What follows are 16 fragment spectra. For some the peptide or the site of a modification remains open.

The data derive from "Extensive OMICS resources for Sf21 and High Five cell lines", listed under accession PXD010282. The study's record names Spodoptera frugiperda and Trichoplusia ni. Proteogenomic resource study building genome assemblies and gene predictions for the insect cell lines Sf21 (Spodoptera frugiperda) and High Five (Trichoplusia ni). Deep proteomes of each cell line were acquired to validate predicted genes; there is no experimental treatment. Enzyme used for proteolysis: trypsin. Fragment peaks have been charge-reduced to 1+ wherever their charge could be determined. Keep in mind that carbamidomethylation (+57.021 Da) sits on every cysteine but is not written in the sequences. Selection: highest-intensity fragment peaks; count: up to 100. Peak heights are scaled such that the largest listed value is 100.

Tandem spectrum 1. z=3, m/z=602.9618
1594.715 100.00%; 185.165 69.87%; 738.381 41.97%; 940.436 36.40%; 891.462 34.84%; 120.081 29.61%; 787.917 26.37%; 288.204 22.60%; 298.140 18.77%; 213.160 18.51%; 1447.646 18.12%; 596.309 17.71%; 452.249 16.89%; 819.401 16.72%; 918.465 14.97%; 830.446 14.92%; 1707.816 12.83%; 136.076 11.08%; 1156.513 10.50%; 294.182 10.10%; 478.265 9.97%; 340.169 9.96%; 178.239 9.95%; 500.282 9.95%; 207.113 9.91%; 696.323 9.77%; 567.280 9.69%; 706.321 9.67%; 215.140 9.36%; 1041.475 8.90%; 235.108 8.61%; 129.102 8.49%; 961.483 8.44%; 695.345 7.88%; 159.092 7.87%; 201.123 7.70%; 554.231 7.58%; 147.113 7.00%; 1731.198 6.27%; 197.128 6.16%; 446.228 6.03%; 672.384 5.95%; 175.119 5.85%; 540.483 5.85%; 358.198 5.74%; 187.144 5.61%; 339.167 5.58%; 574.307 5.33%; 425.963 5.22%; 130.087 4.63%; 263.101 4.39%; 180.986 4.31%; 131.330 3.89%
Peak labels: y1+ (147.11) | y2+ (294.18) | y4+ (452.25) | y5+ (567.28) | y6+ (696.32) | y8+ (940.44) | y9+ (1041.48) | y10+ (1156.51) | y13+ (1447.65) | y14+ (1594.72) | y15+ (1707.82) | b2+ (213.16) | y1-H2O+ (129.10) | y1-NH3+ (130.09) | a2+ (185.17) | imm F (120.08)
Candidates, best first:
1. VIFGPHDTPFEDGTFK | 99%
Precursor mass error: +0.6 ppm
Observed mass: 1805.864 Da
Peptide ends: one end was not made by the enzyme

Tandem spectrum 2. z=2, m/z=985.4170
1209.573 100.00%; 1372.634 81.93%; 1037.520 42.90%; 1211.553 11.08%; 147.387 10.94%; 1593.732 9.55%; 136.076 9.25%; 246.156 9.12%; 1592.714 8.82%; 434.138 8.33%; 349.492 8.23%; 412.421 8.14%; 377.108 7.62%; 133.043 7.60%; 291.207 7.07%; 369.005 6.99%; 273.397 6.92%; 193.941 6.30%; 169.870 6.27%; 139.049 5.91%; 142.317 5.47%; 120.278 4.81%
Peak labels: y2+ (246.16) | y9+ (1037.52) | y11+ (1209.57) | y12+ (1372.63) | y14+ (1592.71) | b3+ (377.11) | b4+ (434.14) | a1+ (133.04) | imm Y (136.08)
Candidates, best first:
1. CSEGYYGDGYNCIAIAR selected as M+1 | 90%
Observed mass: 1968.819 Da (M+1 peak)

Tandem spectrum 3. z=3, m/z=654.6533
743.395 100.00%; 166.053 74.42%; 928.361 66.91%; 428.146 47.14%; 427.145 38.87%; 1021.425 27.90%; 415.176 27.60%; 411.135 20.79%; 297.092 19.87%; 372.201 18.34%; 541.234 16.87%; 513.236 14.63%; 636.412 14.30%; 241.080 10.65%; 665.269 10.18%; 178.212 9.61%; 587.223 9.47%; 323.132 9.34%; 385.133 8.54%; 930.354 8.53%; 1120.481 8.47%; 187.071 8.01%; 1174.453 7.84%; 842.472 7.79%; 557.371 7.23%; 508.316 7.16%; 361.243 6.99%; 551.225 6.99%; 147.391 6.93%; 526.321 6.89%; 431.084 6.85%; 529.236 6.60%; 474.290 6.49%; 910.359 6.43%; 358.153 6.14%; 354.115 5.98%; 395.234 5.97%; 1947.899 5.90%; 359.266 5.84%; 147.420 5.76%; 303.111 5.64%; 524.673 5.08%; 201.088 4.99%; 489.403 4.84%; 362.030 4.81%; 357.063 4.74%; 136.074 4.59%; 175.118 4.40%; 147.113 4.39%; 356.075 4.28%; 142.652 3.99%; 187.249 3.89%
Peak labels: y1+ (147.11) | y3+ (359.27) | y4+ (474.29) | y7+ (743.40) | y7++ (372.20) | y8+ (842.47) | b4+ (529.24) | b8+ (1021.43) | b9+ (1120.48) | int(PGDN[+0.9840]) (385.13) | imm Y (136.07)
Candidates, best first:
1. WVQDYAEEVVPGDN[+0.9840]LVK | 85%
2. none of these | 15%
Precursor mass error: -1.9 ppm
Observed mass: 1960.938 Da

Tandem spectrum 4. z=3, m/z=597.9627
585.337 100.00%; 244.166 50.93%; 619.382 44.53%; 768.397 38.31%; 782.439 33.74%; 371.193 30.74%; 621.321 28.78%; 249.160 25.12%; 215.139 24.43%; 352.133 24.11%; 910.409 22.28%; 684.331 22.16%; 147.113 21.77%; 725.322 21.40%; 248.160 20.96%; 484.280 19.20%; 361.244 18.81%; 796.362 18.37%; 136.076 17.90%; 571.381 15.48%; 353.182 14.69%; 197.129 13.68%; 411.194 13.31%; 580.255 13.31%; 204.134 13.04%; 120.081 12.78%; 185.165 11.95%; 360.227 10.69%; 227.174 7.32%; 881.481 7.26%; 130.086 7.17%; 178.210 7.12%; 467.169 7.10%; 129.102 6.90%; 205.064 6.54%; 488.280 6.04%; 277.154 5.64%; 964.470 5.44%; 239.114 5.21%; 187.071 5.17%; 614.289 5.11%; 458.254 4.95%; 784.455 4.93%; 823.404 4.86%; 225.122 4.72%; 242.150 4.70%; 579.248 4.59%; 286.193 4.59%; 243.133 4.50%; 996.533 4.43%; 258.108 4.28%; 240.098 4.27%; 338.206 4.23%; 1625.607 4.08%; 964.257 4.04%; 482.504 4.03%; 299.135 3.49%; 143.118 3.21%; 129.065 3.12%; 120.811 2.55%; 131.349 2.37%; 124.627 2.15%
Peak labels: y1+ (147.11) | y2+ (244.17) | y4+ (458.25) | y5+ (621.32) | y6+ (768.40) | y7+ (881.48) | b2+ (239.11) | b4+ (411.19) | b6++ (299.14) | b7+ (725.32) | b8+ (796.36) | b9+ (910.41) | y1-H2O+ (129.10) | y1-NH3+ (130.09) | b6-H2O+ (579.25) | int(AAD) (258.11) | imm F (120.08) | imm Y (136.08) | b6-H2O+ isotope (580.26)
Candidates, best first:
1. THTAADQANLFYVDPK selected as M+1 | 99%
Observed mass: 1790.866 Da (M+1 peak)

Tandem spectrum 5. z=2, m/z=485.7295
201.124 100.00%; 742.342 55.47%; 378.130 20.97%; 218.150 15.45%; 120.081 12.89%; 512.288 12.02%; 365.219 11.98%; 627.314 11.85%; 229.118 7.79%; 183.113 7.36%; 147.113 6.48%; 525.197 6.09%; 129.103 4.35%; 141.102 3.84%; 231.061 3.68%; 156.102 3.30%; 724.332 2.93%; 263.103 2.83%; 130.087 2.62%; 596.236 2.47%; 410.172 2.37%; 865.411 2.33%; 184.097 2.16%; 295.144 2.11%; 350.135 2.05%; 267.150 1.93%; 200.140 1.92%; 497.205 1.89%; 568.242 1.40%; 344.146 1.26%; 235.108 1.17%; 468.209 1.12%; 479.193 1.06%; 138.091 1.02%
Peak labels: y1+ (147.11) | y2+ (218.15) | y3+ (365.22) | y4+ (512.29) | y5+ (627.31) | y6+ (742.34) | b2+ (229.12) | b3+ (344.15) | y1-H2O+ (129.10) | y1-NH3+ (130.09) | y2-H2O+ (200.14) | y6-H2O+ (724.33) | a2+ (201.12) | int(DD) (231.06) | int(DF-CO) (235.11) | int(DF) (263.10) | int(FF-CO) (267.15) | int(FF) (295.14) | int(DDF) (378.13) | int(DFF) (410.17) | int(DDFF) (525.20) | imm F (120.08)
Candidates, best first:
1. DLDDFFAK | 99%
Precursor mass error: +0.1 ppm
Observed mass: 969.444 Da
Peptide ends: one end was not made by the enzyme

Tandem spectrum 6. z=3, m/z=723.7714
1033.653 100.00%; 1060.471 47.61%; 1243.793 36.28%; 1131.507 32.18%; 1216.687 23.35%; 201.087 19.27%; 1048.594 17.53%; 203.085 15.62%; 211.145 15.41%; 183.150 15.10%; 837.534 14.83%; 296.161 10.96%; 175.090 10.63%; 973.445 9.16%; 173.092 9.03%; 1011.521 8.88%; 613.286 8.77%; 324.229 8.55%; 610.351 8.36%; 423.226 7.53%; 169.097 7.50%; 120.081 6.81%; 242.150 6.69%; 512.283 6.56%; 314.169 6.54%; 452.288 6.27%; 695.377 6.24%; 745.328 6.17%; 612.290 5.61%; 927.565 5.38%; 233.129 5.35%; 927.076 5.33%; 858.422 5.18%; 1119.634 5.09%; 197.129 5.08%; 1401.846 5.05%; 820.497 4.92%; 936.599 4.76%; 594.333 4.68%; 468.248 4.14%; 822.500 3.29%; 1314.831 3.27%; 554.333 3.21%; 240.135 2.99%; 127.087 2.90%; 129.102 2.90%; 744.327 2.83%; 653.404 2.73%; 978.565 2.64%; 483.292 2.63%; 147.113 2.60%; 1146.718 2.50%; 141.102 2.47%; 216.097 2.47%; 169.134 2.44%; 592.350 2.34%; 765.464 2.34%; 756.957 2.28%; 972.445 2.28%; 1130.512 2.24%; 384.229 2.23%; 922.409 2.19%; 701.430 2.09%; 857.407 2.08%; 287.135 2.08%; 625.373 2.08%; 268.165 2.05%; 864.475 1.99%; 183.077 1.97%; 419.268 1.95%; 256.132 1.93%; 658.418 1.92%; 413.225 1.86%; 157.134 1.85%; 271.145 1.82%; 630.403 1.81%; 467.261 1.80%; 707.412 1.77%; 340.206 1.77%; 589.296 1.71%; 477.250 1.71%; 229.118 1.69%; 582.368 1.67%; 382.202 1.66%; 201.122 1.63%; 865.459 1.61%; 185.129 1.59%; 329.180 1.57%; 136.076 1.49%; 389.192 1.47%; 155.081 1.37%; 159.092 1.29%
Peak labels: y1+ (147.11) | y7+ (837.53) | y7++ (419.27) | y8+ (936.60) | y9+ (1033.65) | y11+ (1243.79) | y12+ (1314.83) | y13+ (1401.85) | y13++ (701.43) | y14++ (765.46) | y17++ (927.08) | b2+ (203.09) | b4+ (413.23) | y1-H2O+ (129.10) | y6-NH3+ (707.41) | y7-NH3+ (820.50) | y14-NH3++ (756.96) | a2+ (175.09) | int(QSA) (287.14) | int(LPL) (324.23) | int(LQS) (329.18) | int(PLLQ) (452.29)
Candidates, best first:
1. AMLPLLQSAPLPVIPRPNIK selected as M+1 | 99%
Observed mass: 2168.292 Da (M+1 peak)

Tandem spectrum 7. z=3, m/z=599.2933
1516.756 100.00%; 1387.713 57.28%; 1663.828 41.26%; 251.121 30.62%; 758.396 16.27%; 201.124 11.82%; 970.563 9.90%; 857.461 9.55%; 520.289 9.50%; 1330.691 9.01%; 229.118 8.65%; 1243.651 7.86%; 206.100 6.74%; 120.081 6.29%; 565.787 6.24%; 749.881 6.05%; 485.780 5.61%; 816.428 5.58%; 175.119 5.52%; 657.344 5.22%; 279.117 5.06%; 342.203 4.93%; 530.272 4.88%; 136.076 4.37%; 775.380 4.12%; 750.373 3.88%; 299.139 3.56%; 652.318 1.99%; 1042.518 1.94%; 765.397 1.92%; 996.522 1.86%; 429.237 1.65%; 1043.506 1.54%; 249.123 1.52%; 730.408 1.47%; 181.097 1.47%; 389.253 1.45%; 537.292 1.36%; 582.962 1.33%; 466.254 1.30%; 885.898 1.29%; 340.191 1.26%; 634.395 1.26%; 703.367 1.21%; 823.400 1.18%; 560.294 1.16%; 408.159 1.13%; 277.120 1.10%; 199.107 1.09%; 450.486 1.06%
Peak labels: y1+ (175.12) | y3+ (389.25) | y6+ (775.38) | y9++ (530.27) | y10++ (565.79) | y11+ (1243.65) | y12+ (1330.69) | y13+ (1387.71) | y14+ (1516.76) | y15+ (1663.83) | b2+ (279.12) | b3+ (408.16) | y9-NH3+ (1042.52) | y12-NH3++ (657.34) | y14-H2O++ (749.88) | y14-NH3++ (750.37) | y15-H2O++ (823.40) | a2+ (251.12) | int(SL) (201.12) | int(FE-CO) (249.12) | int(FE) (277.12) | imm F (120.08)
Candidates, best first:
1. MFEGSLAGARPCETLR selected as M+1 | 99%
Observed mass: 1794.858 Da (M+1 peak)

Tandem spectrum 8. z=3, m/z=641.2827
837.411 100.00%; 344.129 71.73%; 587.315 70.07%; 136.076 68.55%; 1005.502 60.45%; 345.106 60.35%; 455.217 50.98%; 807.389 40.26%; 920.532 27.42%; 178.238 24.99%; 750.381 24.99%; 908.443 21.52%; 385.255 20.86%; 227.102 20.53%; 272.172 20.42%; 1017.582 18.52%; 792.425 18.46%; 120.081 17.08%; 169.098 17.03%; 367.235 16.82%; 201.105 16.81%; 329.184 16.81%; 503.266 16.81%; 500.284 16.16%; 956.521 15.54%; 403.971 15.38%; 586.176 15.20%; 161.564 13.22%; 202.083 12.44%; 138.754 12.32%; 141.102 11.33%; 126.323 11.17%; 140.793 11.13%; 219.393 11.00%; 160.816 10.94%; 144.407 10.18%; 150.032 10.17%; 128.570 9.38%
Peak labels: y2+ (272.17) | y3+ (385.26) | y4+ (500.28) | y5+ (587.32) | y6+ (750.38) | y7+ (837.41) | y8+ (908.44) | y9+ (1005.50) | b3+ (345.11) | a2+ (202.08) | int(PA-CO) (141.10) | int(PA) (169.10) | int(DPM) (344.13) | imm Y (136.08)
Candidates, best first:
1. DNDLDPMDPASYSDIPR selected as M+1 | 99%
Observed mass: 1920.826 Da (M+1 peak)

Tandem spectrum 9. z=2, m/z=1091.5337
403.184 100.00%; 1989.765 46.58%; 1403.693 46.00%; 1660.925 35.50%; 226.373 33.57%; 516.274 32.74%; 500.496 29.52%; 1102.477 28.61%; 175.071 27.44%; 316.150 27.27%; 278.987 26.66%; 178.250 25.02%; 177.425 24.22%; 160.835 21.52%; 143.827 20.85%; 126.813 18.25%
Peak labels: y12+ (1403.69) | b2+ (175.07) | b4+ (403.18) | b5+ (516.27) | int(SLD) (316.15)
Candidates, best first:
1. SSLDIVYSYYDQLASLESK selected as M+1 | 60%
2. none of these | 40%
Observed mass: 2181.053 Da (M+1 peak)

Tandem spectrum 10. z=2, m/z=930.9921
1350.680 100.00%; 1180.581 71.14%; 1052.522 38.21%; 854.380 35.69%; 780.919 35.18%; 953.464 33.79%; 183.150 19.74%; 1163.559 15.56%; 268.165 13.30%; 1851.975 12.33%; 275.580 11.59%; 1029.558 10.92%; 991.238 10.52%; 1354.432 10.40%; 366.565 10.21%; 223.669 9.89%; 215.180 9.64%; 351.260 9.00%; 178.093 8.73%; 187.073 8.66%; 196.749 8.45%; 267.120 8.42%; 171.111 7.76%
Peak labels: y7+ (854.38) | y8+ (953.46) | y9+ (1052.52) | y10+ (1180.58) | y12+ (1350.68) | y14++ (780.92) | b2+ (187.07) | y10-NH3+ (1163.56) | int(GL) (171.11) | int(GLP) (268.17)
Candidates, best first:
1. EGLPIGIQVVANHNQDR selected as M+1 | 90%
Observed mass: 1859.970 Da (M+1 peak)

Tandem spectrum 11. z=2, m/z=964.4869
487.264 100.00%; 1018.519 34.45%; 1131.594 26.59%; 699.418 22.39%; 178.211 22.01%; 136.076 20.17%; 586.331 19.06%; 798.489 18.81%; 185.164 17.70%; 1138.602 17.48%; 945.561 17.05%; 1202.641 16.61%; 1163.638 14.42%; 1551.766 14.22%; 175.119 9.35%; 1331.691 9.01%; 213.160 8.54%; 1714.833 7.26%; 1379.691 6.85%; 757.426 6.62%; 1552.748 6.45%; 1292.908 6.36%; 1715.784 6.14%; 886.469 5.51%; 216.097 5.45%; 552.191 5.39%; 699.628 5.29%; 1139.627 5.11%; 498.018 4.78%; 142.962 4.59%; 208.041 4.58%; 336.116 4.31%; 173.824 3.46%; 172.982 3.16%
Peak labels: y1+ (175.12) | y5+ (487.26) | y6+ (586.33) | y7+ (699.42) | y8+ (798.49) | y9+ (945.56) | y11+ (1163.64) | y13+ (1379.69) | y15+ (1551.77) | y16+ (1714.83) | b2+ (213.16) | a2+ (185.16) | int(GGT) (216.10) | imm Y (136.08)
Candidates, best first:
1. VIYGDTDSMFVLVPGGTR selected as M+1 | 99%
Observed mass: 1926.959 Da (M+1 peak)

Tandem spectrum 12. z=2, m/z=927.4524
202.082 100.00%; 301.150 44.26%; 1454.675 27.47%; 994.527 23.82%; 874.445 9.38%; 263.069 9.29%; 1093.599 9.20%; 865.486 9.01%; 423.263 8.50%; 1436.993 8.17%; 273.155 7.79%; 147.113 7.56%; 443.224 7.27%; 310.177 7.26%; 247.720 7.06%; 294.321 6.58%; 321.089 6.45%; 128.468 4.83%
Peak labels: y1+ (147.11) | y2+ (310.18) | y3+ (423.26) | y7+ (865.49) | y8+ (994.53) | y9+ (1093.60) | y12+ (1454.68) | b2+ (202.08) | b3+ (301.15) | a3+ (273.16) | int(SNQI) (443.22)
Candidates, best first:
1. SNVVDDMVESNQILYK | 99%
Precursor mass error: +1.4 ppm
Observed mass: 1852.890 Da

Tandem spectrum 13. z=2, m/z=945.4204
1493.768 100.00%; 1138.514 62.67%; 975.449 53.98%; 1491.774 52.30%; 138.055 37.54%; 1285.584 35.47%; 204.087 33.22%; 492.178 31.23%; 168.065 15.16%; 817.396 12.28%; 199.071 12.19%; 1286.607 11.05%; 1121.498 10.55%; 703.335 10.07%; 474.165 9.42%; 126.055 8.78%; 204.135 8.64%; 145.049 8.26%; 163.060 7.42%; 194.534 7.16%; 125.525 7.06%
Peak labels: y2+ (204.14) | y6+ (703.34) | y9+ (975.45) | y10+ (1138.51) | y11+ (1285.58) | b4+ (492.18) | y10-NH3+ (1121.50) | b2-H2O+ (199.07) | b4-H2O+ (474.17)
Candidates, best first:
1. DTQM[+15.9949]LFYSANNQEQGK | 90%
Precursor mass error: +0.1 ppm
Observed mass: 1888.826 Da

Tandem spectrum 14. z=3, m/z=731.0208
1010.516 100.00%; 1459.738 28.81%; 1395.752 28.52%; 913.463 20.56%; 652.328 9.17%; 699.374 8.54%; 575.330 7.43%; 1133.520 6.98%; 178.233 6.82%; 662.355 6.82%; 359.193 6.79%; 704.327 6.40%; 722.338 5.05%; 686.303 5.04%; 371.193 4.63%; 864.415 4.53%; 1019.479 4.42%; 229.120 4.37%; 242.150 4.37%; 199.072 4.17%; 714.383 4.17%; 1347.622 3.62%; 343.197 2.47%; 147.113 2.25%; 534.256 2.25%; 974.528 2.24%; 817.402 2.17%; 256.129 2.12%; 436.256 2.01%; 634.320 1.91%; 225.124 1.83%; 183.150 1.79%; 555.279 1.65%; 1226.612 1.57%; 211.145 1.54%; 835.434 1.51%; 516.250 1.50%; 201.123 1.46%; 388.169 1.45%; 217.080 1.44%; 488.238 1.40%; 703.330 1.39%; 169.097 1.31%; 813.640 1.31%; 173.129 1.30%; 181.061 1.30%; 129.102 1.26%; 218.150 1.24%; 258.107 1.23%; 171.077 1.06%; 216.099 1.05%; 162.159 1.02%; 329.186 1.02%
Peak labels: y1+ (147.11) | y3+ (359.19) | y4+ (488.24) | y6+ (703.33) | y8+ (913.46) | y9+ (1010.52) | y11+ (1226.61) | b2+ (242.15) | b3+ (371.19) | b4+ (534.26) | b6+ (722.34) | b7+ (835.43) | y1-H2O+ (129.10) | y6-NH3+ (686.30) | b2-NH3+ (225.12) | b4-H2O+ (516.25) | b6-H2O+ (704.33) | b7-H2O+ (817.40) | a3+ (343.20) | int(PL-CO) (183.15) | int(PL) (211.15) | int(QS) (216.10) | int(QE) (258.11) | int(PPLQ) (436.26) | int(PLQSE) (555.28) | int(PPLQSE) (652.33)
Candidates, best first:
1. IQEYSTIESEPPLQSEPDK selected as M+1 | 99%
Observed mass: 2190.041 Da (M+1 peak)

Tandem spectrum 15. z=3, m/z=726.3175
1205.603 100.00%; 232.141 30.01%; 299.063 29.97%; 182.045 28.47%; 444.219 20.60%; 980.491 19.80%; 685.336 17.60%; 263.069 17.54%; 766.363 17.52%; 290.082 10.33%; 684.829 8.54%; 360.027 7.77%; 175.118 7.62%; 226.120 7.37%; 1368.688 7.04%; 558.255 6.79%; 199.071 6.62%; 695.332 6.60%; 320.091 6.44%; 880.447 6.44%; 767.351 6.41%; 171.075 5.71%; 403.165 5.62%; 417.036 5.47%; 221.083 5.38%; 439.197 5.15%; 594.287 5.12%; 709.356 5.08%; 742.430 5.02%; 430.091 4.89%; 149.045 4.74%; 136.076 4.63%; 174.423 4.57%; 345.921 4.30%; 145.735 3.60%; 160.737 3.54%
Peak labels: y1+ (175.12) | y2+ (232.14) | y4+ (444.22) | y5+ (558.26) | y6+ (695.33) | y7+ (766.36) | y9+ (980.49) | y11+ (1205.60) | y12+ (1368.69) | y12++ (684.83) | b2+ (263.07) | b3+ (320.09) | b2-CH4SO+ (199.07) | int(PQ) (226.12) | int(CE) (290.08) | int(CEI) (403.17) | imm Y (136.08)
Candidates, best first:
1. DM[+15.9949]GSCEIYPQTIAHNPN[+0.9840]GR | 98%
Precursor mass error: -0.3 ppm
Observed mass: 2175.931 Da

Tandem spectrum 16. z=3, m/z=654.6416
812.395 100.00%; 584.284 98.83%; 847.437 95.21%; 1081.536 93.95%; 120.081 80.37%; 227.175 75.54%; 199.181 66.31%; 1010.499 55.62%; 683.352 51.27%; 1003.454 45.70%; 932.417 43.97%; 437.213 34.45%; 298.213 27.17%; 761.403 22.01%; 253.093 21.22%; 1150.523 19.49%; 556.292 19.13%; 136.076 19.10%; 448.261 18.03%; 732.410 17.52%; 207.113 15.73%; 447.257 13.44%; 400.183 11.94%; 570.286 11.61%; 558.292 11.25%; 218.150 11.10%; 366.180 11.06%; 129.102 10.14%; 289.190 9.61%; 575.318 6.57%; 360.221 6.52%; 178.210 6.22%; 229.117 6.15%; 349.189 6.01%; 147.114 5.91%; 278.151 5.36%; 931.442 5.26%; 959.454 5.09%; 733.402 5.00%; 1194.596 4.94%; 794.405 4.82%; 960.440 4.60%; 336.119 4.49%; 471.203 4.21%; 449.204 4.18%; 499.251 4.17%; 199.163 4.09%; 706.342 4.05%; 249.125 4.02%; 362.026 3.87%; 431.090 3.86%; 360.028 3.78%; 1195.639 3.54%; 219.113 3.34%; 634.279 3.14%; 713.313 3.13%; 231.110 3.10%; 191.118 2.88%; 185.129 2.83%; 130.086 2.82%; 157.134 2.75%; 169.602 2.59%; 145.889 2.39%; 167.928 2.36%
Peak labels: y1+ (147.11) | y2+ (218.15) | y3+ (289.19) | y4+ (360.22) | y5+ (447.26) | y6+ (575.32) | y9+ (932.42) | y10+ (1003.45) | y11+ (1150.52) | b2+ (253.09) | b3+ (366.18) | b4+ (437.21) | b4++ (219.11) | b5+ (584.28) | b6+ (683.35) | b7+ (812.40) | b8+ (959.45) | y1-H2O+ (129.10) | y1-NH3+ (130.09) | y6-NH3+ (558.29) | a5+ (556.29) | int(IA-CO) (157.13) | int(IA) (185.13) | int(DI) (229.12) | imm F (120.08)
Candidates, best first:
1. HDIAFVEFAN[-17.0265]EMQSAAAK | 70%
2. none of these | 30%
Observed mass: 1960.903 Da